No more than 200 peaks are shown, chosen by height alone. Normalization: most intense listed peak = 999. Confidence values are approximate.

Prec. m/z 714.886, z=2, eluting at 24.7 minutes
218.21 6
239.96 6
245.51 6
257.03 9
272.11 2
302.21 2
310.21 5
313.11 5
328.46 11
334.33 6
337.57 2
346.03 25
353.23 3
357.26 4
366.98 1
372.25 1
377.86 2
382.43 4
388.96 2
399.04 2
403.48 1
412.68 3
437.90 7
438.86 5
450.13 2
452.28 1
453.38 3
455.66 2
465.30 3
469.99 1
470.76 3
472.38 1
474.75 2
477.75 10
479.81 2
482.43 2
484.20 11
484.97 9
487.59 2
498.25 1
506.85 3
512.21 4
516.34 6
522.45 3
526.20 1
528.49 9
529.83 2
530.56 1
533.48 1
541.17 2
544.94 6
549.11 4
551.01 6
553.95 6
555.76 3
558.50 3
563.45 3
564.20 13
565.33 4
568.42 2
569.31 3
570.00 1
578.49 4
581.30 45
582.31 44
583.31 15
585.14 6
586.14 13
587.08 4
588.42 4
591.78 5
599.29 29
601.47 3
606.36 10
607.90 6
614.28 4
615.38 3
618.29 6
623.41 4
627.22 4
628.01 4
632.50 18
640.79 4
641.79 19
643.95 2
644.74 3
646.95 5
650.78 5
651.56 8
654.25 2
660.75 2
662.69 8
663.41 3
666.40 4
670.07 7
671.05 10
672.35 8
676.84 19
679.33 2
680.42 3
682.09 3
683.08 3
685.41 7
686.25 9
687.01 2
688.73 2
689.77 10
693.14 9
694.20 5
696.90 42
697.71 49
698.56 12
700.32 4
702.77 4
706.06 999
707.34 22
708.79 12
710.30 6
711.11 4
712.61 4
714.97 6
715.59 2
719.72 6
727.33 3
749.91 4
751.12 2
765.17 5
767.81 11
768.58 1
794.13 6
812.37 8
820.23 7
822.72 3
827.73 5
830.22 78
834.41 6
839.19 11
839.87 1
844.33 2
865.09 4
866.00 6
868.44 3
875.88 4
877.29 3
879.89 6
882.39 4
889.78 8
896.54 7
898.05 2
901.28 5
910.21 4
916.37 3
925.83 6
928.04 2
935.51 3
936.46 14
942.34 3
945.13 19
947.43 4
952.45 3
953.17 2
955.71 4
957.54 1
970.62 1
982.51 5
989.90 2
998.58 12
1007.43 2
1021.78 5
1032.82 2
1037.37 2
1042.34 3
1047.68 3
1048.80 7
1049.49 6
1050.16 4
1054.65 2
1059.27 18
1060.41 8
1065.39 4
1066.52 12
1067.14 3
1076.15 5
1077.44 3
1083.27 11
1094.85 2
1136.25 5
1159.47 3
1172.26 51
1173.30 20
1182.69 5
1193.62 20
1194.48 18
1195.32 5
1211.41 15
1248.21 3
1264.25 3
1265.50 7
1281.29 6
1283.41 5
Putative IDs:
#1 QKLNDWNALQAK	99%
Modified residues: none
Monoisotopic mass: 1427.7521 Da
Intensity explained: 50%
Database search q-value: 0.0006
From protein: Formate acetyltransferase (C8U37_10680, A0A2T5IM95)
Measured neutral mass: 1427.757 Da
Stretches of unproven order: Q1-K2, L3-D5, W6-L9, Q10-K12
Annotated peaks:
y3	346.03
b5	599.29
precursor-H2O^2	706.06
y7	830.22
y10	1172.26
y10 13C	1173.30

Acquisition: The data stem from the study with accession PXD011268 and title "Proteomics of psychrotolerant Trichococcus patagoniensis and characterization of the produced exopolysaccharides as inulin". Source species: Trichococcus patagoniensis. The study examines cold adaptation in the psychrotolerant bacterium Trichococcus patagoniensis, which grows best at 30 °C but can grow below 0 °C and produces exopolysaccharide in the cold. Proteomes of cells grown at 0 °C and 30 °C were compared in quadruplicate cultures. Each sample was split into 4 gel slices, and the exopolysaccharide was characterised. Recorded for this sample: strain: DSM 18806T; material: cells; treatment: growth at 30 °C; extract: French press lysate, in-gel tryptic digest; fraction: gel slice a. Digestion was done with trypsin. The measurements used LTQ Orbitrap as the mass spectrometer and CID for fragmentation. Fragments were measured at unit resolution, so match them within 0.5 m/z.